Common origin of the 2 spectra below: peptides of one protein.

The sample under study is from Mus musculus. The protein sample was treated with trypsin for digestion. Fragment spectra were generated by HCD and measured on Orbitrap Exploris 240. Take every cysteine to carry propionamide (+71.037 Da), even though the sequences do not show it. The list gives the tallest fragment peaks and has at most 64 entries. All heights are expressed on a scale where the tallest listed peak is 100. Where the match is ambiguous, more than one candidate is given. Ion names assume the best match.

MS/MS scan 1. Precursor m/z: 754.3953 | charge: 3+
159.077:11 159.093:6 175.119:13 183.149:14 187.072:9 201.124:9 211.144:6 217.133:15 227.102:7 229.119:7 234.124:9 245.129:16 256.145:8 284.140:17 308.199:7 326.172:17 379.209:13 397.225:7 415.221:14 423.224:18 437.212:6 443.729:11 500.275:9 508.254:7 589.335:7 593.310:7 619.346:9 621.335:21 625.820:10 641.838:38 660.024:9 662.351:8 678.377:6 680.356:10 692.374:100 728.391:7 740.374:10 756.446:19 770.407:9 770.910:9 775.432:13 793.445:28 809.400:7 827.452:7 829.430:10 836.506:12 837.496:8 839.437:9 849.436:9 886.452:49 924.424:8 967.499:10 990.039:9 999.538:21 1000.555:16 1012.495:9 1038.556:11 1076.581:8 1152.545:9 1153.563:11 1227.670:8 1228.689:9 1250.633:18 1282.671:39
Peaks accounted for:
- 159.077: a2+
- 159.093: W immonium
- 175.119: y1+
- 183.149: int. PL-CO
- 187.072: b2+
- 201.124: int. SI
- 211.144: int. PL
- 227.102: int. EP
- 229.119: int. LD
- 256.145: int. PW-CO
- 284.140: int. PW
- 308.199: int. PPL
- 326.172: int. PLD
- 379.209: y3+
- 397.225: int. IPW
- 415.221: y7++
- 423.224: int. PPLD
- 443.729: y8++
- 500.275: y9++
- 508.254: y4+
- 593.310: y10++
- 621.335: y5+
- 641.838: y11++
- 660.024: y18+++
- 692.374: y6+
- 770.407: y14++
- 770.910: y14++ M+1
- 829.430: y7+
- 886.452: y8+
- 999.538: y9+
- 1282.671: y11+
Match: GEPPLDLGSIPWLGHALEFGR
Confidence: 0.99
Lower-ranked matches: none close

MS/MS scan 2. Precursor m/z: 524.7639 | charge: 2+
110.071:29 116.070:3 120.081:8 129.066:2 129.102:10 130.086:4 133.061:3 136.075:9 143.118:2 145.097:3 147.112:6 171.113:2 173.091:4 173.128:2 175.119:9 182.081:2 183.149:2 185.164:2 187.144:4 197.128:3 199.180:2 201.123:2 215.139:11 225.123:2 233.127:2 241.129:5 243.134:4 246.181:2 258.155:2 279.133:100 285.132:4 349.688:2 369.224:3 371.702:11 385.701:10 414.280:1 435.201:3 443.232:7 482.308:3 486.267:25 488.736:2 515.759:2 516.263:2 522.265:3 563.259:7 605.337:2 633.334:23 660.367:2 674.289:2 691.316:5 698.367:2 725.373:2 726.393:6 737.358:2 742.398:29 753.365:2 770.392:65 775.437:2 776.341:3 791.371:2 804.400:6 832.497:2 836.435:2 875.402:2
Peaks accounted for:
- 110.071: H immonium
- 120.081: F immonium
- 136.075: Y immonium
- 182.081: y1+
- 241.129: b2-NH3+
- 258.155: b2+
- 279.133: y2+
- 285.132: int. FH
- 385.701: b6++
- 486.267: b4+
- 515.759: precursor-H2O++
- 516.263: precursor-H2O++ M+1
- 563.259: y4+
- 605.337: a5+
- 633.334: b5+
- 742.398: a6+
- 753.365: b6-NH3+
- 770.392: b6+
- 791.371: y6+
Match: TRLDFHPY
Confidence: 0.95
Lower-ranked matches: none close

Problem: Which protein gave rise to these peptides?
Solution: Prostacyclin synthase (Ptgis, O35074).

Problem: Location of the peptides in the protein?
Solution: GEPPLDLGSIPWLGHALEFGR (29-49), TRLDFHPY (93-100).

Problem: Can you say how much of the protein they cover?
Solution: 29 of 501 amino acid residues (6%).